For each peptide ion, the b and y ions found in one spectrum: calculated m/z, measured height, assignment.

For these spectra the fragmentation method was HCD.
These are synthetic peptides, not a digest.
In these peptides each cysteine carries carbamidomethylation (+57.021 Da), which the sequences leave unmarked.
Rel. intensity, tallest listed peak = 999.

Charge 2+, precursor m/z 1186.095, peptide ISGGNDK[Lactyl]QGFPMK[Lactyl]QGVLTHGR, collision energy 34
175.119 [95] <y1>
232.140 [210] <y2>
369.199 [161] <y3>
429.209 [64] <b5>
470.247 [231] <y4>
544.236 [97] <b6>
583.331 [254] <y5>
739.421 [273] <y7>
867.480 [191] <y8>
1067.596 [123] <y9>
1295.689 [999] <y11>
1499.779 [382] <y13>
1627.837 [134] <y14>

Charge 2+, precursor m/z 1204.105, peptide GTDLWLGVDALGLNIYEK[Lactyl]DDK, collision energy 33
147.113 [457] <y1>
262.140 [350] <y2>
274.103 [860] <b3>
377.167 [161] <y3>
387.187 [667] <b4>
573.267 [514] <b5>
577.283 [621] <y4>
686.351 [264] <b6>
706.325 [598] <y5>
869.389 [947] <y6>
982.473 [305] <y7>
1096.516 [873] <y8>
1209.600 [267] <y9>
1266.621 [999] <y10>
1379.705 [368] <y11>
1450.742 [359] <y12>
1565.769 [476] <y13>
1721.859 [713] <y15>
1834.943 [201] <y16>

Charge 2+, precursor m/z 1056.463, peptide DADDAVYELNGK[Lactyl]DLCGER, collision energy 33
175.119 [344] <y1>
187.071 [444] <b2>
302.098 [763] <b3>
361.183 [304] <y3>
417.125 [439] <b4>
488.162 [999] <b5>
587.231 [225] <b6>
1006.462 [256] <y8>

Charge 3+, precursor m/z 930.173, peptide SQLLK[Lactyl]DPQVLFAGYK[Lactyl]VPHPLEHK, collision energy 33
147.113 [80] <y1>
207.111 [34] <y3(2+)>
216.098 [999] <b2>
284.172 [65] <y2>
329.182 [616] <b3>
429.235 [135] <y7(2+)>
442.266 [123] <b4>
623.351 [321] <y5>
642.382 [88] <b5>
857.463 [602] <y7>
956.531 [170] <y8>
1015.054 [47] <b17(2+)>
1016.554 [274] <y17(2+)>
1074.068 [60] <y18(2+)>
1156.647 [132] <y9>
1174.126 [51] <y19(2+)>
1319.711 [90] <y10>
1376.732 [268] <y11>
1447.769 [287] <y12>
1594.838 [252] <y13>
1707.922 [188] <y14>

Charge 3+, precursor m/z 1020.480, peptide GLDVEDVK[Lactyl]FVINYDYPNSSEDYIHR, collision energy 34
171.113 [263] <b2>
175.119 [258] <y1>
286.140 [581] <b3>
312.178 [198] <y2>
385.208 [106] <b4>
425.262 [80] <y3>
514.251 [34] <b5>
560.755 [26] <y9(2+)>
588.325 [272] <y4>
609.281 [194] <y10(2+)>
629.278 [77] <b6>
690.813 [81] <y11(2+)>
703.352 [128] <y5>
728.346 [84] <b7>
832.395 [88] <y6>
919.427 [146] <y7>
928.462 [42] <b8>
1006.459 [182] <y8>
1075.531 [30] <b9>
1120.502 [183] <y9>
1217.555 [999] <y10>
1380.618 [297] <y11>
1495.645 [197] <y12>
1658.708 [106] <y13>
1772.751 [92] <y14>
1885.835 [53] <y15>

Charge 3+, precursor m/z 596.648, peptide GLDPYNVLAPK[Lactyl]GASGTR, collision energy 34
171.113 [167] <b2>
175.119 [214] <y1>
286.140 [104] <b3>
333.188 [49] <y3>
374.701 [55] <y7(2+)>
420.220 [74] <y4>
423.227 [753] <y8(2+)>
458.746 [89] <y9(2+)>
491.257 [52] <y5>
548.279 [512] <y6>
649.343 [63] <b12(2+)>
660.299 [70] <b6>
748.395 [234] <y7>
759.367 [288] <b7>
845.448 [999] <y8>
872.451 [48] <b8>
916.485 [284] <y9>
943.488 [37] <b9>
1029.569 [139] <y10>
1128.637 [45] <y11>
1242.680 [46] <y12>

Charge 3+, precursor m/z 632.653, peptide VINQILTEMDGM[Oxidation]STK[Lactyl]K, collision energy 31
147.113 [413] <y1>
213.160 [473] <b2>
327.203 [98] <b3>
341.676 [16] <y5(2+)>
347.229 [286] <y2>
370.186 [147] <y6(2+)>
427.700 [71] <y7(2+)>
448.277 [185] <y3>
455.261 [628] <b4>
493.220 [125] <y8(2+)>
535.309 [603] <y4>
568.345 [510] <b5>
664.807 [13] <y11(2+)>
681.429 [175] <b6>
682.344 [357] <y5>
721.349 [29] <y12(2+)>
739.365 [667] <y6>
782.477 [40] <b7>
842.400 [28] <y14(2+)>
854.392 [999] <y7>
875.424 [5] <b15(2+)>
911.520 [124] <b8>
985.433 [446] <y8>
1042.560 [22] <b9>
1114.475 [192] <y9>
1215.523 [157] <y10>
1328.607 [79] <y11>
1441.691 [5] <y12>
1569.750 [12] <y13>

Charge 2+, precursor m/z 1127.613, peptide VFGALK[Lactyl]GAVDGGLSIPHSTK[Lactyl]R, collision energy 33
175.119 [209] <y1>
247.144 [87] <b2>
304.166 [227] <b3>
375.203 [107] <b4>
375.235 [49] <y2>
476.283 [53] <y3>
488.287 [72] <b5>
563.315 [101] <y4>
700.374 [76] <y5>
797.426 [999] <y6>
816.461 [57] <b8>
910.510 [62] <y7>
997.543 [72] <y8>
1167.648 [75] <y10>
1224.670 [565] <y11>
1339.696 [311] <y12>
1509.802 [99] <y14>
1566.823 [436] <y15>
1766.940 [129] <y16>

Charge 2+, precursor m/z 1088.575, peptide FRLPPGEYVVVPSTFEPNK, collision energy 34
147.113 [121] <y1>
261.156 [304] <y2>
304.177 [108] <b2>
358.208 [999] <y3>
417.261 [73] <b3>
530.285 [79] <b9(2+)>
797.430 [115] <b7>
919.452 [336] <y8>
960.494 [130] <b8>
1059.562 [132] <b9>
1158.631 [254] <b10>
1257.699 [460] <b11>
1818.943 [470] <b16>